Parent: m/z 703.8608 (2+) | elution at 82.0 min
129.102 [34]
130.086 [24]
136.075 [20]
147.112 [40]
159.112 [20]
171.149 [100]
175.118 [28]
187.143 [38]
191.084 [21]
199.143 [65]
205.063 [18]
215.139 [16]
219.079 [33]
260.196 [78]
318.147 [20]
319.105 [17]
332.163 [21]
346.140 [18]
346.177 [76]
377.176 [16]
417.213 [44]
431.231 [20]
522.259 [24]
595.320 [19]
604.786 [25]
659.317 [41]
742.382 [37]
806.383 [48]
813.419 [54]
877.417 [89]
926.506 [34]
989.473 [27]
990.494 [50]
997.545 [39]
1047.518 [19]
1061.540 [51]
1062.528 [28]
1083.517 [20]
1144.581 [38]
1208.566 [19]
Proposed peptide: VVM[+15.9949]ALAFHM[+15.9949]DIK
Confidence: secure
Molecular formula: C63H103N15O17S2; Matched intensity: 82%; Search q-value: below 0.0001; Protein: ATP-dependent RNA helicase eIF4A (TIF1, P10081); Protein positions: 109-120; Neutral mass: 1405.707 Da
Peaks accounted for:
y1: 147.11
y2: 260.20
y4: 522.26
y5: 659.32
y6: 806.38
y7: 877.42
y8: 990.49
y9: 1061.54
y10: 1208.57
y10^2: 604.79
b2: 199.14
b3: 346.18
b4: 417.21
y1-H2O: 129.10
y1-NH3: 130.09
y5-CH4SO: 595.32
y6-CH4SO: 742.38
y7-CH4SO: 813.42
y8-CH4SO: 926.51
y9-CH4SO: 997.55
y10-CH4SO: 1144.58
b10-CH4SO: 1083.52
a2: 171.15
internal M[+15.9949]A-CO: 191.08
internal M[+15.9949]A: 219.08
internal VM[+15.9949]A: 318.15
internal M[+15.9949]AL: 332.16
internal VM[+15.9949]AL: 431.23

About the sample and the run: Organism of origin: Saccharomyces cerevisiae. Sample details: material: whole cell lysate, affinity pulldown eluate; medium: YPD; time: mid-exponential phase. Proteolysis: trypsin. Run on Q Exactive.